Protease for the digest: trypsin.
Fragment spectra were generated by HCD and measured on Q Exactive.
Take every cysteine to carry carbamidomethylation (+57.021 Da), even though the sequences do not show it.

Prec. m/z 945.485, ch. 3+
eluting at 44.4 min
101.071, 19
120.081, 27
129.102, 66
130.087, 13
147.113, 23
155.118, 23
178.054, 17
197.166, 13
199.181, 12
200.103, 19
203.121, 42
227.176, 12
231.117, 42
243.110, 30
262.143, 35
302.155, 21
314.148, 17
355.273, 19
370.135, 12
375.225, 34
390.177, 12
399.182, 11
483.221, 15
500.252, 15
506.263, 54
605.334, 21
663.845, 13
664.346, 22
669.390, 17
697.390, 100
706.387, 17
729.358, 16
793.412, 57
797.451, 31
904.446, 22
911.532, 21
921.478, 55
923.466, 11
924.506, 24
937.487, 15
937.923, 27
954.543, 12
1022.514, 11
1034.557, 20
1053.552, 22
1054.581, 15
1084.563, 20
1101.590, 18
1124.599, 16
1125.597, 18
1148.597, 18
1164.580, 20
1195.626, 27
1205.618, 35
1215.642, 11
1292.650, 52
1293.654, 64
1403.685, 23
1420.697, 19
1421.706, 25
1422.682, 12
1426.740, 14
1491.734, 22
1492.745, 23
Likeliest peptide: KILENAQR(cit)FNQAQSGNIQSTVMLDK
Reliability: fairly confident
PTMs: citrullination on R8 | Calculated mass: 2833.4392 Da | Cleavages seen: 20 of 24 | Protein match: Signal transducer and activator of transcription 1-alpha/beta (STAT1, P42224) | Taxon: Homo sapiens
Fragment annotation: 101.071 = immonium Q; 120.081 = immonium F; 129.102 = y1-H2O; 130.087 = y1-NH3; 147.113 = y1; 199.181 = IL-CO internal; 200.103 = AQ internal; 203.121 = VM-CO internal; 227.176 = IL internal; 231.117 = VM internal; 243.110 = NQ internal; 262.143 = y2; 314.148 = NAQ internal; 355.273 = b3; 375.225 = y3; 390.177 = FNQ internal; 506.263 = y4; 605.334 = y5; 663.845 = b11-NH3++; 669.390 = b6; 706.387 = y6; 793.412 = y7; 797.451 = b7; 904.446 = y8-NH3; 921.478 = y8; 954.543 = b8; 1034.557 = y9; 1084.563 = b9-NH3; 1101.590 = b9; 1148.597 = y10; 1205.618 = y11; 1215.642 = b10; 1292.650 = y12; 1293.654 = y12 isotope; 1403.685 = y13-NH3; 1420.697 = y13; 1421.706 = y13 isotope; 1491.734 = y14; 1492.745 = y14 isotope